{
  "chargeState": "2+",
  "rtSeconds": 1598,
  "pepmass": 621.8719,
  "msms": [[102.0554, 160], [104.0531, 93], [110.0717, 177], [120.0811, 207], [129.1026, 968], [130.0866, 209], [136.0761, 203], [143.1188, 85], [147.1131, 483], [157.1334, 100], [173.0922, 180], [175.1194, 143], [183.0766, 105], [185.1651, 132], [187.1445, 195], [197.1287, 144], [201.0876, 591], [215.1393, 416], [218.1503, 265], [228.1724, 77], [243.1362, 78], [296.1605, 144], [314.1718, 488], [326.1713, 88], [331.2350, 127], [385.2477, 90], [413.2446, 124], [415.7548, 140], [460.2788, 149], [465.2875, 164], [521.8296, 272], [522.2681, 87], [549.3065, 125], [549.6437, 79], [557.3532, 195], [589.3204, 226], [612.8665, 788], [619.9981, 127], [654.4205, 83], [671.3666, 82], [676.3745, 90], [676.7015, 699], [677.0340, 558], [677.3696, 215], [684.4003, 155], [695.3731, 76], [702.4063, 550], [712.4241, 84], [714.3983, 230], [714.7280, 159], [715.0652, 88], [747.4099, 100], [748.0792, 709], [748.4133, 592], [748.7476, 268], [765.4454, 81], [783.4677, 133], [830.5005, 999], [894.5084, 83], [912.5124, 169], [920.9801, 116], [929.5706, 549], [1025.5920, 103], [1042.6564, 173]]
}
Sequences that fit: {"EALVKLEELAK": "almost certain"}
Modifications: none
Matched intensity: 60%
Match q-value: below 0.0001
Protein: Tryptophan synthase alpha chain (trpA, Q6LYI9)
Organism: Methanococcus maripaludis
Peaks accounted for: 830.5005 -> y7 | 129.1026 -> y1-H2O | 612.8665 -> precursor-H2O^2 | 201.0876 -> b2 | 702.4063 -> y6 | 929.5706 -> y8 | 314.1718 -> b3 | 147.1131 -> y1 | 215.1393 -> internal LE-CO | 521.8296 -> y9^2 | 218.1503 -> y2 | 589.3204 -> y5 | 130.0866 -> y1-NH3 | 557.3532 -> y10^2 | 173.0922 -> a2 | 1042.6564 -> y9 | 912.5124 -> b8 | 465.2875 -> y8^2 | 102.0554 -> a1 | 684.4003 -> y6-H2O | 460.2788 -> y4 | 296.1605 -> b3-H2O | 415.7548 -> y7^2 | 783.4677 -> b7 | 331.2350 -> y3 | 413.2446 -> b4 | 183.0766 -> b2-H2O | 1025.5920 -> b9 | 385.2477 -> a4 | 654.4205 -> b6 | 243.1362 -> internal LE | 228.1724 -> internal VK

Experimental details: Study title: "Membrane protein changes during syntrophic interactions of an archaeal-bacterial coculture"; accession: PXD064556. Species in the dataset: Nitratidesulfovibrio vulgaris str. Hildenborough and Methanococcus maripaludis S2. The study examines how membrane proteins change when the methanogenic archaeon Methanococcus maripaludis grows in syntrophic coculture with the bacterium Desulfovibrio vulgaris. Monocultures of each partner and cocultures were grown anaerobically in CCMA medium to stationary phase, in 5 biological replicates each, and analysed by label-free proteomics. Recorded for this sample: treatment: monoculture; material: whole cells; medium: CCMA medium, anaerobic, 37 °C; time: stationary phase. The peptides result from digestion with trypsin. Spectra were acquired by HCD fragmentation; the instrument was Orbitrap Exploris 480.